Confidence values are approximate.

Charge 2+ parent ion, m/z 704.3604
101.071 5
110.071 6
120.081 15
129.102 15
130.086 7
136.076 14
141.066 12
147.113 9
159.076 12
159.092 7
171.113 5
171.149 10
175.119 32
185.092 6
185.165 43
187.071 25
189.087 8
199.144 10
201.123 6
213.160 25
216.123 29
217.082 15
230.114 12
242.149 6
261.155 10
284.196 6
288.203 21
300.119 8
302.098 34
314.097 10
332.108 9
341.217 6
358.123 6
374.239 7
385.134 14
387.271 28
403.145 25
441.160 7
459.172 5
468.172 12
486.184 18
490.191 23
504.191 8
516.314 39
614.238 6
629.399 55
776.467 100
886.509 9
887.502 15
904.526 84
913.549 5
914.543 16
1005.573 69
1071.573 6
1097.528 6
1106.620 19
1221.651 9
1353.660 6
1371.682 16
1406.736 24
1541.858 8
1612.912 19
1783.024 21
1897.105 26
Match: ADDTTQFLEVIR (99%)
Molecular formula: C61H98N16O22
Error: +1.5 ppm
Backbone bonds with an ion: 10 of 11
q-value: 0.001
Measured neutral mass: 1406.706 Da
Residues whose order the peaks leave open: A1-D2
Fragment assignments:
ion	m/z
imm(Q)	101.071
imm(F)	120.081
a(2)	159.076
y(1)	175.119
VI-CO internal	185.165
b(2)	187.071
DT-CO internal	189.087
VI internal	213.160
DT internal	217.082
TQ internal	230.114
y(2)	288.203
b(3)	302.098
DDT-H2O internal	314.097
DDT internal	332.108
b(4)-H2O	385.134
y(3)	387.271
b(4)	403.145
b(5)-H2O	486.184
b(5)	504.191
y(4)	516.314
b(6)-H2O	614.238
y(5)	629.399
y(6)	776.467
y(7)-H2O	886.509
y(7)-NH3	887.502
y(7)	904.526
y(8)	1005.573
y(9)	1106.620
y(10)	1221.651

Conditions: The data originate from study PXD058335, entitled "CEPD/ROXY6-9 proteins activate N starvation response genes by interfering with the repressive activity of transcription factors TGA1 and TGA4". The sample was prepared from Arabidopsis thaliana. Sample details: strain: Col-0; material: root; treatment: biotin 150 µM, 1 h; extract: streptavidin pull-down of biotinylated proteins. Peptides were produced with trypsin as the protease. Tandem mass spectra were obtained on Q Exactive HF. These are deconvoluted peaks, so an ion of higher charge, the precursor included, can appear at its 1+ m/z.